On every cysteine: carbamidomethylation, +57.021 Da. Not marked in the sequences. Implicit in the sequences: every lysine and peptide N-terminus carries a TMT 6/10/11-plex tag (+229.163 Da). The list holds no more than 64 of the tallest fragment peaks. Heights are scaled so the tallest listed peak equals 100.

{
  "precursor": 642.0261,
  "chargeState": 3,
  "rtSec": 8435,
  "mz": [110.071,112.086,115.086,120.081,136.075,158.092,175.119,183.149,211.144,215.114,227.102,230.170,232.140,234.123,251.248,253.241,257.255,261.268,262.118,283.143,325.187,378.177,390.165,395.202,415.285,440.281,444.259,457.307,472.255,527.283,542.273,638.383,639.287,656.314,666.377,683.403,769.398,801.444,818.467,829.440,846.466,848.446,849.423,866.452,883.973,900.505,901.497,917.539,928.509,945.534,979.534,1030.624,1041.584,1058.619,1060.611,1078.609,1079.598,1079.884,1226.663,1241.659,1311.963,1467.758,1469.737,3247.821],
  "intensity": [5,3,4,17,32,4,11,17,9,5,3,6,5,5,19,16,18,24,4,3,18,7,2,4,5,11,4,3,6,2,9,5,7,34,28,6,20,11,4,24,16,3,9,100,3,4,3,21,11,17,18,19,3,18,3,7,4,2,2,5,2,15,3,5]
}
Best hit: ARPEYVLPINFYGR
Confidence in the match: 0.99
Elemental formula: C88[13C]4H139N22[15N]O22 | Calculated mass: 1923.0570 Da | Mass error: -0.3 ppm | Matched intensity: 79% | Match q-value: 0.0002 | Observed mass: 1923.056 Da | Stretches of unproven order: A1-R2, P3-E4
Peak identities: y7 at 866.452, y5 at 656.314, Y immonium at 136.075, b4-NH3 at 666.377, b5-NH3 at 829.440, a6 at 917.539, y6 at 769.398, a7 at 1030.624, b7 at 1058.619, int PIN at 325.187, y8 at 979.534, b6 at 945.534, int LP-CO at 183.149, F immonium at 120.081, b5 at 846.466, y12 at 1467.758, b2-NH3 at 440.281, y1 at 175.119, b6-NH3 at 928.509, y7-NH3 at 849.423, int LP at 211.144, y4 at 542.273, y3-NH3 at 378.177, y5-NH3 at 639.287, y9 at 1078.609, b4 at 683.403, tag ion at 230.170, int PINF at 472.255, y2 at 232.140, y2-NH3 at 215.114, int NF-CO at 234.123, y10 at 1241.659, a5 at 818.467, y1-NH3 at 158.092, y3 at 395.202, int NF at 262.118, int PE at 227.102, R-NH3 immonium at 112.086, b2 at 457.307, b7-NH3 at 1041.584, int PEY at 390.165

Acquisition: This one is from Mytilus galloprovincialis. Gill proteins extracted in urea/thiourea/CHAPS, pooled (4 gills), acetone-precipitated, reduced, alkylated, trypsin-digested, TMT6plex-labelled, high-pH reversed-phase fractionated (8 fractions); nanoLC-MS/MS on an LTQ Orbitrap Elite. The enzyme used for digestion was trypsin. The measurements were made on LTQ Orbitrap Elite.